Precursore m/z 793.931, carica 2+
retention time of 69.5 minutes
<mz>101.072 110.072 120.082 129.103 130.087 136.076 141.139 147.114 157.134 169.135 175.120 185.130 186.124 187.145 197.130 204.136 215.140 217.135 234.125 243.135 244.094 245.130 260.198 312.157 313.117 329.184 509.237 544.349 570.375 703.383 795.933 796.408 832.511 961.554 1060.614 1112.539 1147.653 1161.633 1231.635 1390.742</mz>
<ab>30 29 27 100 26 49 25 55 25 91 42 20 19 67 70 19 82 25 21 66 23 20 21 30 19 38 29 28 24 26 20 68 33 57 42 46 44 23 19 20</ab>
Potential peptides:
* ELIETNQSQGINIK (confidence 0.90)
Molecular formula: C67H115N19O25
Theoretical neutral mass: 1585.8312 Da
Intensity explained: 28%
Backbone bonds with an ion: 5 of 13
Protein match: Glutamate pyruvate transaminase (ALT1, A0A1D8PJP4)
Protein positions: 242-255
Species: Candida albicans
Observed mass: 1585.847 Da
Residues the ladder does not order: E1-L2, E4-Q9, G10-N12
Marked peaks:
* 129.103 = y(1)-H2O
* 215.140 = a(2)
* 243.135 = b(2)
* 147.114 = y(1)
* 101.072 = imm(Q)
* 544.349 = y(5)
* 130.087 = y(1)-NH3
* 260.198 = y(2)
* 1231.635 = y(11)

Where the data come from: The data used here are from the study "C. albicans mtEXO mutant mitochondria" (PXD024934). The sample material stems from Candida albicans. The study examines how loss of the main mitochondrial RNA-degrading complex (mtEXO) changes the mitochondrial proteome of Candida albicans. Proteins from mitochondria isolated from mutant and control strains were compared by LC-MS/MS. Sample conditions: material: isolated mitochondria; extract: FASP trypsin digest. Cleavage enzyme: trypsin. These are HCD spectra acquired on LTQ Orbitrap Elite.